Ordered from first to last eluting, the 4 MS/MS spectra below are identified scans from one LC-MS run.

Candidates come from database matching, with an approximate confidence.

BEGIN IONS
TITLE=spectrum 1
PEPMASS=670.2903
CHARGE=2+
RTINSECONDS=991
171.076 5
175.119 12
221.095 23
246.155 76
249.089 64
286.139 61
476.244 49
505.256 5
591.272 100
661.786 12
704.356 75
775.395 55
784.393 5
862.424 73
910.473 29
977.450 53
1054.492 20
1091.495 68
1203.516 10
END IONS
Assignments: 175.119 is y1 +R, 246.155 is y2 +A, 476.244 is y4 +TE, 591.272 is y5 +D, 704.356 is y6 +I, 775.395 is y7 +A, 862.424 is y8 +S, 977.450 is y9 +D, 1091.495 is y10 +N, 249.089 is b2 +M(+15.99)T, 221.095 is a2
Call: M(+15.99)TNDSAIDTEAR (prob. 0.90)
Mods: oxidation on M1; Formula: C51H86N16O24S; Matched intensity: 81%; Neutral mass: 1338.566 Da

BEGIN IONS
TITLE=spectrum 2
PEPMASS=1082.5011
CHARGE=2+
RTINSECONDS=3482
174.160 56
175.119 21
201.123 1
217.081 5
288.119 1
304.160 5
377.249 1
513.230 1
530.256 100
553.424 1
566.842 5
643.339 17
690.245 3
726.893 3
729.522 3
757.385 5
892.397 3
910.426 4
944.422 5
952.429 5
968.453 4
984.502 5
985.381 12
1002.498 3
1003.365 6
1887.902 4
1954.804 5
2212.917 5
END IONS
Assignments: 175.119 is y1 +R, 304.160 is y2 +E, 530.256 is y4 +PE, 643.339 is y5 +L, 757.385 is y6 +N, 984.502 is y8 +NI, 217.081 is b2 +SE, 288.119 is b3 +A, 513.230 is y4-NH3
Call: SEANIEM(+15.99)LEM(+15.99)NINLPEER (prob. 0.90)
Mods: oxidation on M7 and oxidation on M10; Formula: C88H146N24O35S2; Matched intensity: 55%; Neutral mass: 2162.988 Da

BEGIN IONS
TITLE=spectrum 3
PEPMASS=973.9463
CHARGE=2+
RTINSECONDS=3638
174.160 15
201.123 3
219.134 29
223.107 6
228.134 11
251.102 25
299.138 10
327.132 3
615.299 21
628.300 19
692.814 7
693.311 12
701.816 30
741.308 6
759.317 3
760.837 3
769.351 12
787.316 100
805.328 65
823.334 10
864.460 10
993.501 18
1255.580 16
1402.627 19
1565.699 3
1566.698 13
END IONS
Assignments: 219.134 is y2 +SL, 228.134 is b2 +LN, 864.460 is b8, 993.501 is b9 +E, 1255.580 is b11 +FD, 628.300 is b11++, 1402.627 is b12 +M(+15.99), 701.816 is b12++, 1565.699 is b13 +Y, 201.123 is y2-H2O, 692.814 is b12-H2O++, 693.311 is b12-NH3++
Call: LNTTTHPVEFDM(+15.99)YYSL (prob. 0.90)
Mods: oxidation on M12; Formula: C88H127N19O29S; Matched intensity: 38%; Neutral mass: 1945.878 Da

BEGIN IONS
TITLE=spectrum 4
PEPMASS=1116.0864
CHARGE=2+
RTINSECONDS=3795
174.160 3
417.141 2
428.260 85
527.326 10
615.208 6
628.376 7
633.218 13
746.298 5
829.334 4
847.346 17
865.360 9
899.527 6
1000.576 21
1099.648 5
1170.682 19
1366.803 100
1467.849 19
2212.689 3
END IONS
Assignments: 428.260 is y4, 527.326 is y5 +V, 628.376 is y6 +T, 899.527 is y9 +GTL, 1000.576 is y10 +T, 1099.648 is y11 +V, 1170.682 is y12 +A, 1366.803 is y14 +PV, 1467.849 is y15 +T, 865.360 is b8, 417.141 is b4-H2O, 633.218 is b6-H2O, 746.298 is b7-H2O, 847.346 is b8-H2O
Call: EASM(+15.99)TDLTPVAVTGTLTVPVGR (prob. 0.90)
Mods: oxidation on M4; Formula: C95H163N25O34S; Matched intensity: 95%; Neutral mass: 2230.158 Da

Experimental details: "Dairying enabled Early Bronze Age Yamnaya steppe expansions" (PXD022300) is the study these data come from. Ancient dental calculus from individuals of the western Eurasian steppe, from the Eneolithic to the Late Bronze Age, was analysed by shotgun palaeoproteomics. The aim was to detect dietary milk proteins and their animal source, and to test whether dairying began at the start of the Early Bronze Age. Each run is one individual's calculus extract. The sample: organism: Homo sapiens; material: dental calculus (ancient). Enzymatic digestion was performed using trypsin. Instrument = Q Exactive HF.